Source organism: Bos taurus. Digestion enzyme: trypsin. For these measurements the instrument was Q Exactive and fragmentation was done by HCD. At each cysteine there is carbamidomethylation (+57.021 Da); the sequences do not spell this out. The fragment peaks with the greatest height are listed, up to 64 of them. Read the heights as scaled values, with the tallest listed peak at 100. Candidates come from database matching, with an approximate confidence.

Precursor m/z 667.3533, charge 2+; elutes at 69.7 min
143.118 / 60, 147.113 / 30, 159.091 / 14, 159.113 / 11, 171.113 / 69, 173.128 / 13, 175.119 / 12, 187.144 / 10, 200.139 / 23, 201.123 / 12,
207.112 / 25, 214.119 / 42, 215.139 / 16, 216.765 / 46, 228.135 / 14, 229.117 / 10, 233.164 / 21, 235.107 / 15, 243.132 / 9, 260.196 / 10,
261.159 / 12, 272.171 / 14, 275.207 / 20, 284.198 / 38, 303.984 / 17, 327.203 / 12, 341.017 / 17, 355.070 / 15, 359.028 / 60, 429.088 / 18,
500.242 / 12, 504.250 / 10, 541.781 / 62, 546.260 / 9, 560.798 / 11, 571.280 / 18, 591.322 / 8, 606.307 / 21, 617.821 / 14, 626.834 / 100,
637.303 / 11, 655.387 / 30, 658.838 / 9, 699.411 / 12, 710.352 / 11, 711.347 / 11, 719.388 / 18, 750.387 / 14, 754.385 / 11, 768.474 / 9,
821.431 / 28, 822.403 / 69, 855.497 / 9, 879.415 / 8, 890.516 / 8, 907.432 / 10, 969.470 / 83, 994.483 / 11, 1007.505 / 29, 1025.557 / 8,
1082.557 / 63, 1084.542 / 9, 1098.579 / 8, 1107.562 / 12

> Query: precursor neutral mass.
1332.692 Da, where the mass equals 2 times (m/z − 1.00728).

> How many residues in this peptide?
Residue count: 11.

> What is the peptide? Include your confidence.
VNLWALHHSEK, probability 99%

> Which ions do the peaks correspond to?
147.113 is y1+, 159.091 is imm W, 214.119 is b2+, 327.203 is b3+, 500.242 is y4+, 504.250 is y8++, 560.798 is y9++, 617.821 is y10++, 637.303 is y5+, 658.838 is parent-NH3++, 750.387 is y6+, 821.431 is y7+, 1007.505 is y8+

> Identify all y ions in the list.
y1, y4, y5, y6, y7, y8, y9 and y10.

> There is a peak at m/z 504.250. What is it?
m/z 504.250 is identified as y8++, representing the last 8 residues (WALHHSEK), charge 2+.

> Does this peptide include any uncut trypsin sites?
None.

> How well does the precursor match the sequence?
Referenced to the computed m/z of 667.3542, the error is -1.4 ppm.